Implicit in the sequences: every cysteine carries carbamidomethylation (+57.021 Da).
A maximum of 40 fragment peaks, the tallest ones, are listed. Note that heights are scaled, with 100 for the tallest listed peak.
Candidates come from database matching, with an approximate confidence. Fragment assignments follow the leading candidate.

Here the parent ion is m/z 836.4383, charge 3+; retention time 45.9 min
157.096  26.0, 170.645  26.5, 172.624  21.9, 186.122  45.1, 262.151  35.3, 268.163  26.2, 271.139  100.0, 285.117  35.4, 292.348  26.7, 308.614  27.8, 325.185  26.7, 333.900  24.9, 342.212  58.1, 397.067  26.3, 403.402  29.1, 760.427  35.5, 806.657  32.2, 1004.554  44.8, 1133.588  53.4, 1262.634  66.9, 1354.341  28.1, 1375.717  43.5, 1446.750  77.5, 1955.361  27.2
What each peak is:
y_7	760.427
y_9	1004.554
y_10	1133.588
y_11	1262.634
y_12	1375.717
y_13	1446.750
b_2	157.096
b_3	271.139
Top candidate: VGNVGSASIYLALEELMNSGNLKK
Match probability: 0.90
Theoretical neutral mass: 2506.3101 Da; Mass error: -6.8 ppm; Intensity explained: 47%; Backbone bonds with an ion: 8 of 23; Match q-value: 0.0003; Measured neutral mass: 2506.293 Da

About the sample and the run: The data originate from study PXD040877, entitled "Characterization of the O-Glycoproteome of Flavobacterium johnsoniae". Organism(s): Flavobacterium johnsoniae UW101. Sample conditions: strain: UW101; material: soluble fraction; extract: SDS-PAGE gel bands, trypsin digest. Proteins were cut into peptides with trypsin. The instrument in this experiment was Orbitrap Fusion Lumos.